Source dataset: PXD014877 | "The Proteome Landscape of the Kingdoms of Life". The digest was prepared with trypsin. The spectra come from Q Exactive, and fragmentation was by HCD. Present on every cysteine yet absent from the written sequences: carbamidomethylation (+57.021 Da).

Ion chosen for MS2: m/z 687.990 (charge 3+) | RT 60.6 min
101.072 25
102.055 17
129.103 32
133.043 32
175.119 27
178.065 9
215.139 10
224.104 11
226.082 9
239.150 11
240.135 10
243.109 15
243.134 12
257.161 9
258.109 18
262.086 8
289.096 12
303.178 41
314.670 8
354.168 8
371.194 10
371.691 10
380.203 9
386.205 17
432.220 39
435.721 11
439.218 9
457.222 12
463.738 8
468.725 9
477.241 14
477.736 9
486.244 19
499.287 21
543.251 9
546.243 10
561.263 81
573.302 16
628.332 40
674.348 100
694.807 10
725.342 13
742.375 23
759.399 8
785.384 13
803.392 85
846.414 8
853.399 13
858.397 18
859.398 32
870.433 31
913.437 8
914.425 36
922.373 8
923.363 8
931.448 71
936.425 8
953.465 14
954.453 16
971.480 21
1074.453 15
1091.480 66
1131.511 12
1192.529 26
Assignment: KQELENQTCQELEEQR
Confidence: 0.99
Modifications: only the fixed ones
Calculated monoisotopic mass: 2060.9433 Da
Protein match: Capping protein inhibiting regulator of actin dynamics (CRACD, A0A8V0YJ86)
Protein positions: 393-408
Ion assignments: 674.348 is y5 | 803.392 is y6 | 561.263 is y4 | 931.448 is y7 | 1091.480 is y8 | 303.178 is y2 | 628.332 is b5 | 432.220 is y3 | 914.425 is y7-NH3 | 133.043 is Imm-C(cam) | 870.433 is b7 | 175.119 is y1 | 1192.529 is y9 | 101.072 is Imm-Q | 742.375 is b6 | 971.480 is b8 | 499.287 is b4 | 486.244 is b8++ | 258.109 is int(QE) | 386.205 is b3 | 102.055 is Imm-E | 954.453 is b8-NH3 | 1074.453 is y8-NH3 | 243.109 is int(NQ) | 477.241 is b8-H2O++ | 953.465 is b8-H2O | 725.342 is b6-NH3 | 785.384 is y6-H2O | 853.399 is b7-NH3 | 457.222 is y7-H2O++ | 289.096 is int(CQ) | 1131.511 is b9 | 243.134 is int(EL) | 239.150 is b2-H2O | 435.721 is b7++ | 371.691 is b6++ | 215.139 is int(EL-CO) | 694.807 is b11++ | 546.243 is y8++ | 240.135 is b2-NH3 | 371.194 is int(QEL) | 257.161 is b2 | 543.251 is y4-H2O | 477.736 is b8-NH3++ | 314.670 is b5++ | 262.086 is int(TC) | 913.437 is y7-H2O